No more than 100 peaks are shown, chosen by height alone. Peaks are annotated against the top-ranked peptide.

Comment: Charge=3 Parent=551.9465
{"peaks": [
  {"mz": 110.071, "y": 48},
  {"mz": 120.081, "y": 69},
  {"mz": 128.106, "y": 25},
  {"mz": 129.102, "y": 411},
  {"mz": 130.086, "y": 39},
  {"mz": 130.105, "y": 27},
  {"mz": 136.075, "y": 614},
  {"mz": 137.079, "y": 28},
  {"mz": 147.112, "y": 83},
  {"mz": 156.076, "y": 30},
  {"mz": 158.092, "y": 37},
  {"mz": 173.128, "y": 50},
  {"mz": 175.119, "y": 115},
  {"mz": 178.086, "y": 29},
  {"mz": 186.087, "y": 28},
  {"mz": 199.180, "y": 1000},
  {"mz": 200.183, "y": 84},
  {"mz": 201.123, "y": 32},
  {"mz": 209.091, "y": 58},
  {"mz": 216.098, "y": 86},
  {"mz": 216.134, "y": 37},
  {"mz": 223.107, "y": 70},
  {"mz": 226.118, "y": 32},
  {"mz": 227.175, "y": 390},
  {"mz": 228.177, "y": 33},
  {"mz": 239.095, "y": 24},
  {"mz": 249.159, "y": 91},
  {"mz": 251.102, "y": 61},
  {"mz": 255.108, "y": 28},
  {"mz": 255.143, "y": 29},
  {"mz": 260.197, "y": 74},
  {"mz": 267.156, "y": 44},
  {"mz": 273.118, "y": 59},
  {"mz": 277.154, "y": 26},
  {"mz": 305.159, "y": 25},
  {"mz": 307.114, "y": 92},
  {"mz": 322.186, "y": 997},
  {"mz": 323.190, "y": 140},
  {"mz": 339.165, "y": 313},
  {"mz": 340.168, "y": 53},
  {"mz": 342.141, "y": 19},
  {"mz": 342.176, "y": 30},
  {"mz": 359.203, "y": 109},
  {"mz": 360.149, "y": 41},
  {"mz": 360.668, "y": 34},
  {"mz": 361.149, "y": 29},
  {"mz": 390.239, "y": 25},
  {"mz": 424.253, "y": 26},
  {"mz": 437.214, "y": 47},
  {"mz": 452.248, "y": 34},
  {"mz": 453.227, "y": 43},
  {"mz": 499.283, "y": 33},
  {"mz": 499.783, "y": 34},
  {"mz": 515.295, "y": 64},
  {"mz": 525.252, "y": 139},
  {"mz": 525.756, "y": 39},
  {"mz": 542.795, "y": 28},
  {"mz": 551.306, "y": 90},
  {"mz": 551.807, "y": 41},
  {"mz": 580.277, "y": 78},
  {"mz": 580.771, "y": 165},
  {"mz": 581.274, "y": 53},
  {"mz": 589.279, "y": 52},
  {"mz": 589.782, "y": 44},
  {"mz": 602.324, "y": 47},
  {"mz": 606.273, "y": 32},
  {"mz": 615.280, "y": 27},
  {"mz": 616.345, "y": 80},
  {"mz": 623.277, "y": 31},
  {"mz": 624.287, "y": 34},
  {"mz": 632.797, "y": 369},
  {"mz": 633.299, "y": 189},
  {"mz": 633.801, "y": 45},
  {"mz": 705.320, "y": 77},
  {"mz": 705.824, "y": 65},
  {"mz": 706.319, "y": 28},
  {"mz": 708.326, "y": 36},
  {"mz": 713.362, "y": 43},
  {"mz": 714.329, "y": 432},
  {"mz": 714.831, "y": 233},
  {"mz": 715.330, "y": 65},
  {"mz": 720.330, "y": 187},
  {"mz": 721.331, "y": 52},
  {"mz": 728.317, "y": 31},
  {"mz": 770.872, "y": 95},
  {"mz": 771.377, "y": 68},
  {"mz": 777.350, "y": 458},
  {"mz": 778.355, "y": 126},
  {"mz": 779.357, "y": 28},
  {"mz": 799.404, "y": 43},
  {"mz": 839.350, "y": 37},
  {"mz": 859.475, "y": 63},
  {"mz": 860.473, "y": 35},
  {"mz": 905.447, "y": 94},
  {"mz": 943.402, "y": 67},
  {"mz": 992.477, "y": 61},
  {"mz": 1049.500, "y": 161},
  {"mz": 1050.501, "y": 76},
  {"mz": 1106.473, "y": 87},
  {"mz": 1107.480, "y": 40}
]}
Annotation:
  175.119 y1
  322.186 y2
  437.214 y3
  623.277 y5
  720.330 y6
  360.668 y6(2+)
  777.350 y7
  905.447 y8
  453.227 y8(2+)
  992.477 y9
  1049.500 y10
  525.252 y10(2+)
  589.279 y11(2+)
  632.797 y12(2+)
  714.329 y13(2+)
  770.872 y14(2+)
  227.175 b2
  390.239 b3
  158.092 y1-NH3
  305.159 y2-NH3
  580.277 y11-H2O(2+)
  580.771 y11-NH3(2+)
  624.287 y12-NH3(2+)
  705.320 y13-H2O(2+)
  199.180 a2
  186.087 internal QG
  216.098 internal SQ
  216.134 internal SK
  223.107 internal YS-CO
  249.159 internal LY-CO
  251.102 internal YS
  255.108 internal SQG-H2O
  273.118 internal SQG
  277.154 internal LY
  360.149 internal SQGS
  120.081 imm F
  136.075 imm Y
  137.079 imm Y isotope
  200.183 a2 isotope
  228.177 b2 isotope
  323.190 y2 isotope
  525.756 y10(2+) isotope
  581.274 y11-NH3(2+) isotope
  589.782 y11(2+) isotope
  633.299 y12(2+) isotope
  633.801 y12(2+) 2nd isotope
  705.824 y13-H2O(2+) isotope
  714.831 y13(2+) isotope
  715.330 y13(2+) 2nd isotope
  721.331 y6 isotope
  771.377 y14(2+) isotope
  778.355 y7 isotope
  779.357 y7 2nd isotope
  1050.501 y10 isotope
Assignment: LLYSQGSKGPGEDFR, probability 0.99
Precursor mass error: +1.1 ppm
Protein's organism: Homo sapiens
Residues the ladder does not order: G11-E12

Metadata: The analysed material came from Homo sapiens. The sample: material: urine; clinical group: healthy; extract: protein fraction (ultrafiltration retentate, digested); fraction: fraction 6; method: LC-MS/MS, Q Exactive. Fragmentation type: HCD.